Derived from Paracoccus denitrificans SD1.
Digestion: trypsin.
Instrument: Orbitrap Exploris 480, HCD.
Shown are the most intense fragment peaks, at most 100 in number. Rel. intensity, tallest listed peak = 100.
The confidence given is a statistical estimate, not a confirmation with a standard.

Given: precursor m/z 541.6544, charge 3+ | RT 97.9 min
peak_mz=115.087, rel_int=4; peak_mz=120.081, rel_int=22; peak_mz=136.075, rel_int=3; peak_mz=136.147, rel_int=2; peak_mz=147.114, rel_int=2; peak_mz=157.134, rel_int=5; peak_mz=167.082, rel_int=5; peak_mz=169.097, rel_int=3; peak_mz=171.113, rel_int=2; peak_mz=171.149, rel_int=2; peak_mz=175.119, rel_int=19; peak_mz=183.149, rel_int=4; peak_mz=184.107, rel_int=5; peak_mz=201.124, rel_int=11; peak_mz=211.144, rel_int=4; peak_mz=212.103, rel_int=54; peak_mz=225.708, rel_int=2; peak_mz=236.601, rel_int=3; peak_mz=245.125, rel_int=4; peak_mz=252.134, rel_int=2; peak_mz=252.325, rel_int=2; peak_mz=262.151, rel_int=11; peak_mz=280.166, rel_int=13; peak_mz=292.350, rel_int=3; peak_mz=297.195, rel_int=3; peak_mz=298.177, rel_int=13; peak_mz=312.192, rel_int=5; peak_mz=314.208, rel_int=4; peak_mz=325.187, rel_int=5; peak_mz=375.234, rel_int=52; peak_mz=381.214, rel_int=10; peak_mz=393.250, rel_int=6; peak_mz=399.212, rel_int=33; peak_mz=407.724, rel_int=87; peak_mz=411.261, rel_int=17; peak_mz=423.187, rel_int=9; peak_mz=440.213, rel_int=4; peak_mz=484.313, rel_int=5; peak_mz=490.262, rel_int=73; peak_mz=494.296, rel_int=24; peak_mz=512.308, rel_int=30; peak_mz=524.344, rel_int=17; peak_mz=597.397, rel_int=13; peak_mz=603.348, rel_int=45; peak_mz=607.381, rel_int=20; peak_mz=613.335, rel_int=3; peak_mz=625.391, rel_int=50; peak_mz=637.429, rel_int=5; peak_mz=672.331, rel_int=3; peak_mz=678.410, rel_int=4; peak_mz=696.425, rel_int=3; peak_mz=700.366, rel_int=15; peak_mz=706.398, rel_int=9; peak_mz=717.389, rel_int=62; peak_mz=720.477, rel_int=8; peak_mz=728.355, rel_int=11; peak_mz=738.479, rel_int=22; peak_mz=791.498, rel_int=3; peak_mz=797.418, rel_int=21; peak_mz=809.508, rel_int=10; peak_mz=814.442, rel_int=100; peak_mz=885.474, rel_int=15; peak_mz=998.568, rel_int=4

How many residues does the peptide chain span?
15 residues long.

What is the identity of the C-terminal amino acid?
That is arginine (R).

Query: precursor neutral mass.
M = (m/z − 1.00728) × 3 = 1621.941 Da.

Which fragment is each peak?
{"169.097": "int(AP)", "171.113": "a2", "175.119": "y1", "183.149": "int(PL-CO)", "184.107": "int(PN-CO)", "201.124": "int(LS)", "211.144": "int(PL)", "212.103": "int(PN)", "245.125": "y2-NH3", "262.151": "y2", "280.166": "int(PLS-H2O)", "298.177": "int(PLS)", "312.192": "b3", "314.208": "int(LSL)", "325.187": "int(PNI)", "375.234": "y3", "381.214": "b4-H2O", "399.212": "y7-NH3^2", "407.724": "y7^2", "411.261": "int(PLSL)", "440.213": "int(PNID)", "484.313": "a5", "490.262": "y4", "494.296": "b5-H2O", "512.308": "b5", "524.344": "int(PLSLI)", "597.397": "a6", "603.348": "y5", "607.381": "b6-H2O", "625.391": "b6", "637.429": "int(PLSLIL)", "700.366": "y6-NH3", "717.389": "y6", "738.479": "b7", "791.498": "b8-H2O", "797.418": "y7-NH3", "809.508": "b8", "814.442": "y7", "885.474": "y8", "998.568": "y9"}

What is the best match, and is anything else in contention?
TPLSLILAPNIDLSR (99%)